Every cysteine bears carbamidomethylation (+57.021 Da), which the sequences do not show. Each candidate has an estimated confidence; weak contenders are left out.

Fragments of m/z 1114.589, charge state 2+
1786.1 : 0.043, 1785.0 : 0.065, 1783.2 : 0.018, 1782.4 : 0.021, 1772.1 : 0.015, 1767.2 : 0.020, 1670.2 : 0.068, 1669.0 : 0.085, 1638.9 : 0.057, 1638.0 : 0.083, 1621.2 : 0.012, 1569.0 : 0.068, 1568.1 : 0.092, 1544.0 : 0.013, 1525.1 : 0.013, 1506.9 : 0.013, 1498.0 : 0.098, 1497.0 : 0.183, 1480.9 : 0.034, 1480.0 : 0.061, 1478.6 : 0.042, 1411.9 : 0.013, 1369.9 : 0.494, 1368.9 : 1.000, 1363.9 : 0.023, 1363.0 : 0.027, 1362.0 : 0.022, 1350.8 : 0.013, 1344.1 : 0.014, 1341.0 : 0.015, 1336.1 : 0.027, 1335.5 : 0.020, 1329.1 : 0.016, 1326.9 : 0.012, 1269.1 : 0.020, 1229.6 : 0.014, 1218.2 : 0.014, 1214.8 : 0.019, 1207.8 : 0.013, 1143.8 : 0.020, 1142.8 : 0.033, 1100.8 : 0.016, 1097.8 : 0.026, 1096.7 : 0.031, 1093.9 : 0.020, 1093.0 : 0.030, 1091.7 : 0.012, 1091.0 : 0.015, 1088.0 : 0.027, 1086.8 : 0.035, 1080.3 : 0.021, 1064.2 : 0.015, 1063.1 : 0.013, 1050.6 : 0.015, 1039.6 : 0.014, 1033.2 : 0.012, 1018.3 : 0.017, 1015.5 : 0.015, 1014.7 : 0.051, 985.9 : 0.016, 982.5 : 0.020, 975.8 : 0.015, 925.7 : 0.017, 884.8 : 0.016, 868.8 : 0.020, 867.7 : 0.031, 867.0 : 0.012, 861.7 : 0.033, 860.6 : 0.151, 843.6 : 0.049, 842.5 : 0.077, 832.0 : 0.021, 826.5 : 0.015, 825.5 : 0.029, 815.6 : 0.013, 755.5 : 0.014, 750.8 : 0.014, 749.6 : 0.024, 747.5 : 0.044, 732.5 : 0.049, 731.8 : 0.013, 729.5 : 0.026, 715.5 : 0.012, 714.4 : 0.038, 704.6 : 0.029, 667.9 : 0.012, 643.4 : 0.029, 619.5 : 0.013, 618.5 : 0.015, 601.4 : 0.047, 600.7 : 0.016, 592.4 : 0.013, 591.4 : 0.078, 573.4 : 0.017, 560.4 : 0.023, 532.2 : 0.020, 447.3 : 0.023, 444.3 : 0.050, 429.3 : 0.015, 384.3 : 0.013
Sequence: LGFEITAQPEGAFYIFPSIK
Posterior probability: 99%
Also possible: n/a
Chemical formula: C108H158N22O29; Monoisotopic mass: 2227.1565 Da; Share of listed intensity explained: 71%; Cleavages seen: 10 of 19; Protein: Aminotransferase (NWMN_0919, A0A0H3K7A7); Organism: Staphylococcus aureus; Observed mass: 2227.163 Da; Order taken from the database: L1-E4, P9-E10, G11-A12, Y14-I15, P17-K20
Ion assignments: 1368.9 (y12+); 1369.9 (y12+ M+1); 1497.0 (y13+); 860.6 (b8+); 1498.0 (y13+ M+1); 1568.1 (y14+); 1669.0 (y15+); 1638.0 (b15+); 591.4 (y5+); 842.5 (b8-H2O+); 1670.2 (y15+ M+1); 1569.0 (y14+ M+1); 1785.0 (b16+); 1480.0 (y13-NH3+); 1638.9 (b15+ M+1); 1014.7 (y8+); 444.3 (y4+); 732.5 (b7+); 1786.1 (b16+ M+1); 714.4 (b7-H2O+); 1086.8 (b10+); 1480.9 (y13-NH3+ M+1); 861.7 (b8+ M+1); 1142.8 (y10+); 867.7 (y7+); 643.4 (b6-H2O+); 560.4 (b5+); 447.3 (b4+); 1362.0 (b13+); 868.8 (y7+ M+1); 1015.5 (y8+ M+1); 592.4 (y5+ M+1); 715.5 (b7-H2O+ M+1)

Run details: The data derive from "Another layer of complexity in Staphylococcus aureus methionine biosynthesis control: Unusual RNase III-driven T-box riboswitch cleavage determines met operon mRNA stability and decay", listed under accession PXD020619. Species sampled: Staphylococcus aureus subsp. aureus str. Newman. Recorded for this sample: strain: Newman; material: cells; medium: chemically defined medium without methionine; treatment: methionine addition after methionine deprivation; dose: 10 mM methionine; time: 60 min after methionine addition; method: Orbitrap Elite, label-free. The digesting enzyme was trypsin. Which fragmentation method? CID. Fragment m/z values are accurate only to about 0.5.